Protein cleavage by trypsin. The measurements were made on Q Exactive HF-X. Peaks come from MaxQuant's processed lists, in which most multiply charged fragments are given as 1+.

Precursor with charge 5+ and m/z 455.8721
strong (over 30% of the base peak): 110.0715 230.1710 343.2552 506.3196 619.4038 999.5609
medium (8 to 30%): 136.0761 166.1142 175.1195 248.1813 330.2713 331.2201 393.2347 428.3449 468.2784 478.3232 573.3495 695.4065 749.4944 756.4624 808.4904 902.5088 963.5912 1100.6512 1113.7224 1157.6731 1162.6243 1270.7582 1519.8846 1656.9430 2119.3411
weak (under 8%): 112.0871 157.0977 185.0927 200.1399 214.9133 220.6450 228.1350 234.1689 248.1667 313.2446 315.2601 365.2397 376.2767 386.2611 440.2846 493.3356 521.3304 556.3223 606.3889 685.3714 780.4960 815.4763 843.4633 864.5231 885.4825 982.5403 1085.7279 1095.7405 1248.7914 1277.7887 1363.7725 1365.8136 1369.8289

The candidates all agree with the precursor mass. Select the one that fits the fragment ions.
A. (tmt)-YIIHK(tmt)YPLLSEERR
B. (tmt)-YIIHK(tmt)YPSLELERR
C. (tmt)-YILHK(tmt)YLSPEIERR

(B)
Counting the matched b and y ions gives 13 for A, 15 for B and 13 for C.

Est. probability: 0.99
What each peak is:
  110.0715 Imm-H
  112.0871 Imm-R-NH3
  136.0761 Imm-Y
  157.0977 PS-CO internal
  166.1142 y2(2+)
  175.1195 y1
  185.0927 PS internal
  230.1710 intact tag
  331.2201 y2
  365.2397 a1
  393.2347 b1
  478.3232 a2
  493.3356 K(tmt)Y-CO internal
  506.3196 b2
  521.3304 K(tmt)Y internal
  556.3223 y4-NH3
  573.3495 y4
  619.4038 b3
  685.3714 y5-NH3
  756.4624 b4
  815.4763 y6
  885.4825 y7-NH3
  902.5088 y7
  982.5403 y8-NH3
  999.5609 y8
  1085.7279 a5
  1113.7224 b5
  1162.6243 y9
  1519.8846 y10
  1656.9430 y11